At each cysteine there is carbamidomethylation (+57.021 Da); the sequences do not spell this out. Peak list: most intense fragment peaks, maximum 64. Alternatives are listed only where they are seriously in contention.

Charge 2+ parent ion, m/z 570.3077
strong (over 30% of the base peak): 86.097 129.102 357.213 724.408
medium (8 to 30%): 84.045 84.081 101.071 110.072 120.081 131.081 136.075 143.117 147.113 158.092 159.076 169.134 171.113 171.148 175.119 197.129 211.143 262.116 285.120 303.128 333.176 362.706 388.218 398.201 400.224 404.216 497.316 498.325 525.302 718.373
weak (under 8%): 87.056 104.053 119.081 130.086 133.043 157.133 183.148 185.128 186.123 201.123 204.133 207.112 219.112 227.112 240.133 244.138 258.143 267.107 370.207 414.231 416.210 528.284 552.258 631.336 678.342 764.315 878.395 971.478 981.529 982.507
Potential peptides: {"SASGLPVQPQR": "very likely"}
Modified residues: none
Precursor mass error: -7.6 ppm
Backbone bonds with an ion: 6 of 10
Precursor neutral mass: 1138.601 Da
Cleavage: one end was not made by the enzyme
Order taken from the database: S1-A2, S3-G4, P6-V7, P9-Q10
Fragment ions:
84.045 immonium Q-17
86.097 immonium L/I
101.071 immonium Q
131.081 a2
158.092 y1-17
159.076 b2
175.119 y1
240.133 int SGL-18
258.143 int SGL
285.120 b4-18
303.128 b4
362.706 y6^2+
388.218 a5
398.201 b5-18
400.224 y3
416.210 b5
528.284 y4
724.408 y6
981.529 y9

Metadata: Sample conditions: organism: Synechococcus; treatment: cyanophage infection. The proteins were cleaved with trypsin. Fragmentation was carried out by HCD, with Q Exactive as the instrument.